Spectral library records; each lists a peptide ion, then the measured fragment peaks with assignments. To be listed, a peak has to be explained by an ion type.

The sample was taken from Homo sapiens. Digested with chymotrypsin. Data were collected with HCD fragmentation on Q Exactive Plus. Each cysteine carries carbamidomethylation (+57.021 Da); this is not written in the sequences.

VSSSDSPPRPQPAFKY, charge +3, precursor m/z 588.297
159.11(100%) [a2], 644.35(87%) [y11^2], 788.89(85%) [y14^2], 832.40(80%) [y15^2],
187.11(78%) [b2], 600.83(63%) [y10^2], 310.18(62%) [y2], 276.17(49%) [int(FK)],
147.08(46%) [y2-17^2], 136.08(43%) [imm(Y)], 120.08(41%) [imm(F)], 169.10(30%) [b2-18],
745.37(29%) [y13^2], 182.08(27%) [y1], 625.33(25%) [y5], 701.85(23%) [y12^2],
457.24(22%) [y3], 256.13(22%) [b3-18], 175.07(22%) [int(SS)], 1120.53(20%) [b11-18],
444.26(19%) [int(PAFK)], 226.12(16%) [int(PQ)]
Confidence in the match: 0.99

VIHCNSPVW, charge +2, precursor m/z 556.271
205.10(100%) [y1], 711.32(68%) [b6], 907.44(42%) [b8], 693.31(34%) [b6-18],
159.09(34%) [imm(W)], 350.22(24%) [b3], 879.45(22%) [a8], 396.18(22%) [b7-17^2],
169.13(22%) [int(PV-28)], 110.07(20%) [imm(H)], 395.69(17%) [b7-18^2], 197.13(14%) [int(PV)],
404.69(13%) [b7^2], 510.25(13%) [b4], 356.16(13%) [b6^2], 624.29(12%) [b5],
499.17(12%) [int(HCNS)], 347.16(11%) [b6-18^2], 808.37(11%) [b7], 298.10(10%) [int(HC)],
890.42(9%) [b8-17], 304.17(7%) [y2], 347.65(7%) [b6-17^2], 683.33(6%) [a6],
185.16(5%) [a2], 401.22(5%) [y3]
Confidence in the match: 0.99

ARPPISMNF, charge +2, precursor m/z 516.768
120.08(100%) [imm(F)], 201.12(42%) [int(IS)], 166.09(40%) [y1], 622.37(37%) [b6],
211.12(34%) [b2-17], 173.13(34%) [int(IS-28)], 535.33(27%) [b5], 104.05(27%) [imm(M)],
725.41(27%) [a7], 753.41(25%) [b7], 867.45(23%) [b8], 228.15(21%) [b2],
263.10(17%) [y2-17], 604.36(17%) [b6-18], 280.13(15%) [y2], 507.34(14%) [a5],
839.45(9%) [a8], 805.39(8%) [y7], 191.08(8%) [int(SM-28)], 219.08(8%) [int(SM)],
594.37(7%) [a6]
Confidence in the match: 0.98

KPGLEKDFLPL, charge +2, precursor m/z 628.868
229.15(100%) [y2], 1028.57(33%) [b9], 120.08(6%) [imm(F)], 915.48(5%) [b8],
1010.57(4%) [b9-18], 525.31(4%) [b5], 226.15(3%) [b2], 563.32(3%) [b10^2],
514.79(3%) [b9^2], 768.42(2%) [b7], 397.21(2%) [int(PGLE)], 342.24(2%) [y3],
132.10(2%) [y1]
Confidence in the match: 0.99